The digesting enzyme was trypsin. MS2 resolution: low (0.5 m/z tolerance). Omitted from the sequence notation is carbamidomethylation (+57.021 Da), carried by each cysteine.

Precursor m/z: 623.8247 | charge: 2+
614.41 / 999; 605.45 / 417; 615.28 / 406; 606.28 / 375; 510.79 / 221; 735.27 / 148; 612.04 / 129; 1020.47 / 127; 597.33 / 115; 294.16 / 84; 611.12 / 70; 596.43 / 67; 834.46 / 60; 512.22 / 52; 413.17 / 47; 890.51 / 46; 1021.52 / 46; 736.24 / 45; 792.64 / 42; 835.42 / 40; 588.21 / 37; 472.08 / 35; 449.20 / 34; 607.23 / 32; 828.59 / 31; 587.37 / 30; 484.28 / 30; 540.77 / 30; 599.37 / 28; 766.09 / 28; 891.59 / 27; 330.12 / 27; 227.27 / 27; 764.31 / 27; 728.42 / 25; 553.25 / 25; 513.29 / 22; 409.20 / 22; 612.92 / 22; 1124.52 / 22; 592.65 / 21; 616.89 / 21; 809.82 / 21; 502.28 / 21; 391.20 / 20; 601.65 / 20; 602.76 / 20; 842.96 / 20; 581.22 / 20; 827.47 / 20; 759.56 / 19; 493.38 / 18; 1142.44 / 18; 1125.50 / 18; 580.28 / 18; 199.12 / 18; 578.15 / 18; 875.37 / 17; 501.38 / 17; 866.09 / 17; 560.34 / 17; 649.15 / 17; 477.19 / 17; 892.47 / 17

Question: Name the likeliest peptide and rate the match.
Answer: LIWVSEQESR
P(correct): 99%

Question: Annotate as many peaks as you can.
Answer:
614.41	p-H2O++
510.79	y8++
735.27	y6
1020.47	y8
834.46	y7
512.22	b4
413.17	b3
1021.52	y8 isotope
736.24	y6 isotope
835.42	y7 isotope
484.28	a4
599.37	b5
227.27	b2
728.42	b6
513.29	b4 isotope
391.20	y3
199.12	a2

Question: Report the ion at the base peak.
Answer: Assignment for m/z 614.41: p-H2O++, i.e. the whole peptide after loss of water.

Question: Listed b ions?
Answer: b2, b3, b4, b5 and b6.

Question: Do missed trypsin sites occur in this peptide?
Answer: It has none.